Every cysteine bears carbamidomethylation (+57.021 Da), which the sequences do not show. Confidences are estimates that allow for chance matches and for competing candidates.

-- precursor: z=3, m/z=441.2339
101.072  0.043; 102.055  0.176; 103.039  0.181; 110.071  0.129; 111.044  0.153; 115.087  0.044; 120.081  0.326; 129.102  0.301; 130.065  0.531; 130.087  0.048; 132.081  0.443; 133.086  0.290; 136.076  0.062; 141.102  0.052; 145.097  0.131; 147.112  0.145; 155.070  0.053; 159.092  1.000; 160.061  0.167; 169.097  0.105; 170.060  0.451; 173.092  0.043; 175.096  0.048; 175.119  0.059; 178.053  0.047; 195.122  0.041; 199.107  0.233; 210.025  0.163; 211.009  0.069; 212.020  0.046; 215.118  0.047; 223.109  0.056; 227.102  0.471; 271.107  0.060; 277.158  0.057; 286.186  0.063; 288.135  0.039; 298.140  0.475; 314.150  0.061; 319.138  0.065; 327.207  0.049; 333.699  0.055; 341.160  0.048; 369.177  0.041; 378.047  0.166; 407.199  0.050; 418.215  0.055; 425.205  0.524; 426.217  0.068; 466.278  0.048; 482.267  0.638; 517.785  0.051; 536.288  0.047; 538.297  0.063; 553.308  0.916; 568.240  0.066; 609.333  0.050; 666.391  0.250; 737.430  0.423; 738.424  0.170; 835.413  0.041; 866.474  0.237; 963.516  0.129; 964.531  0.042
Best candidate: WTAPEAISYRK
Confidence: 99%
Mods: none
Monoisotopic mass: 1320.6826 Da
Precursor error: -2.1 ppm
Explained intensity: 47%
Backbone bonds with an ion: 8 of 10
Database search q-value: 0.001
Protein match: Ephrin type-A receptor 2 (EPHA2, P29317)
Position in protein: 783-793
Species: Homo sapiens
Neutral mass: 1320.680 Da
Annotated peaks:
- y_1 +K, 147.11
- y_3 +YR, 466.28
- y_4 +S, 553.31
- y_4++, 277.16
- y_5 +I, 666.39
- y_5++, 333.70
- y_6 +A, 737.43
- y_7 +E, 866.47
- y_8 +P, 963.52
- y_8++, 482.27
- y_9++ +A, 517.79
- b_2 +WT, 288.14
- y_1-H2O, 129.10
- y_1-NH3, 130.09
- y_2-NH3, 286.19
- y_4-NH3, 536.29
- b_3-H2O, 341.16
- internal APE, 298.14
- internal APEA, 369.18
- E immonium, 102.06
- Y immonium, 136.08
- W immonium, 159.09

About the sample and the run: Sample from Homo sapiens. Experimental condition: strain: 5-8F nasopharyngeal carcinoma cell line; material: cell lysate; health: nasopharyngeal carcinoma; extract: anti-EphA2 co-immunoprecipitate, SDS-PAGE in-gel tryptic digest. Peptides were produced with trypsin as the protease. Run on Q Exactive, fragmented with HCD.